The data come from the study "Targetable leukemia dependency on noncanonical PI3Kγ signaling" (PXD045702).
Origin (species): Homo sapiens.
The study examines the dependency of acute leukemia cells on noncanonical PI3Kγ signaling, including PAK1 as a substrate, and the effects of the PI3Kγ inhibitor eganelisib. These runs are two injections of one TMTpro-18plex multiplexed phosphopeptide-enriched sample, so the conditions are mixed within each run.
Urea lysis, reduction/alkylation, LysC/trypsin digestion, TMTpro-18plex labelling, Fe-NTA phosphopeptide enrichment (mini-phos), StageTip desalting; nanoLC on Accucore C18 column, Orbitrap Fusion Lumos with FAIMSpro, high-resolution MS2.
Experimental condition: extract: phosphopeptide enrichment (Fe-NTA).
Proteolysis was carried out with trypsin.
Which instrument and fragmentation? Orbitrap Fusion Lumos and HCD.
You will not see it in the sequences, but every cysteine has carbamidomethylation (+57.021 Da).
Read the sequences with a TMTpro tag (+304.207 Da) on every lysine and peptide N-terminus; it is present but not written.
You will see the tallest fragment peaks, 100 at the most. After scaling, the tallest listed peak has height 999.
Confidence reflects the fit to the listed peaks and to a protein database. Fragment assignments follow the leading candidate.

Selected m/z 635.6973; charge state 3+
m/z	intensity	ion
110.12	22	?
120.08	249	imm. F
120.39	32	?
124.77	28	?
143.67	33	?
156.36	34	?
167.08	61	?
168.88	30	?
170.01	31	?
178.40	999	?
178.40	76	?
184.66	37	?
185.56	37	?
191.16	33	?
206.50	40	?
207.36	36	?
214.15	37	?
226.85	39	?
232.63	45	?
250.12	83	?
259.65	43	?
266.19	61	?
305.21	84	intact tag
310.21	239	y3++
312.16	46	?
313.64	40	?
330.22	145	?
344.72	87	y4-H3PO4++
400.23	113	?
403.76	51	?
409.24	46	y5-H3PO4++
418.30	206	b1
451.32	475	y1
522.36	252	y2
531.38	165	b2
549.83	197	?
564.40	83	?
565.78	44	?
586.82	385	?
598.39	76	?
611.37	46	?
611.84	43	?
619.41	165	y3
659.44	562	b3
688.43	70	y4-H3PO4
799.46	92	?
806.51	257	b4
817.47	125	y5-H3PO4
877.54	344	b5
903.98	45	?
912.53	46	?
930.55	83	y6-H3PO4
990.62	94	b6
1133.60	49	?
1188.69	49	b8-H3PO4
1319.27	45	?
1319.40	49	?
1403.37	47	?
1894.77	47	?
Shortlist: {"LLQFALES[Phospho]PAK": "99%"}
PTMs: phosphorylation on S8 | Calculated mass: 1904.0669 Da | Error: +1.6 ppm | Matched intensity: 50% | Organism: Homo sapiens | Observed mass: 1904.070 Da | Cleavage: one end was not made by the enzyme | Order not shown by the fragments: E7-S8